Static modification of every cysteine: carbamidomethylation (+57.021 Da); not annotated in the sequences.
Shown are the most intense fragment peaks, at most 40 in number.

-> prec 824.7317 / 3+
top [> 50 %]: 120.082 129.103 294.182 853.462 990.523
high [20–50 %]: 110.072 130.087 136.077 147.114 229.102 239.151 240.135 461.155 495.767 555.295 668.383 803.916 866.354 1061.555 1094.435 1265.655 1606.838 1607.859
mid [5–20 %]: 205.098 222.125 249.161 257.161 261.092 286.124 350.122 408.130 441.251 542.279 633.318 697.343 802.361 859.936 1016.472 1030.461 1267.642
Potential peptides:
* KQMAM(+15.99)MEPMIGFAHGQINFFK (prob. 0.50)
* KQMAMM(+15.99)EPMIGFAHGQINFFK (prob. 0.35)
* KQM(+15.99)AMMEPMIGFAHGQINFFK (prob. 0.15)
Too few site-determining ions to place the modification firmly.
Source protein: DCC-interacting protein 13-beta (APPL2, Q8NEU8)
Position in protein: 192-212
Species: Homo sapiens
Observed mass: 2471.173 Da
Assigned peaks, taking the likeliest candidate:
| m/z | ion |
|---|---|
| 110.072 | immonium H |
| 120.082 | immonium F |
| 129.103 | y1-H2O |
| 130.087 | y1-NH3 |
| 147.114 | y1 |
| 205.098 | int GF |
| 229.102 | int PM |
| 239.151 | b2-H2O |
| 240.135 | b2-NH3 |
| 257.161 | b2 |
| 261.092 | int ME |
| 294.182 | y2 |
| 350.122 | int MAM(+15.99) |
| 408.130 | int M(+15.99)ME |
| 441.251 | y3 |
| 495.767 | y8^2+ |
| 542.279 | b5-CH4SO |
| 555.295 | y4 |
| 633.318 | y11^2+ |
| 668.383 | y5 |
| 802.361 | b7-CH4SO |
| 803.916 | y14^2+ |
| 853.462 | y7 |
| 859.936 | y15-NH3^2+ |
| 866.354 | b7 |
| 990.523 | y8 |
| 1016.472 | b18^2+ |
| 1030.461 | b9-CH4SO |
| 1061.555 | y9 |
| 1265.655 | y11 |
| 1606.838 | y14 |

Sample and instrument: The sample material stems from Homo sapiens. Digested with trypsin. Fragmentation was done with HCD.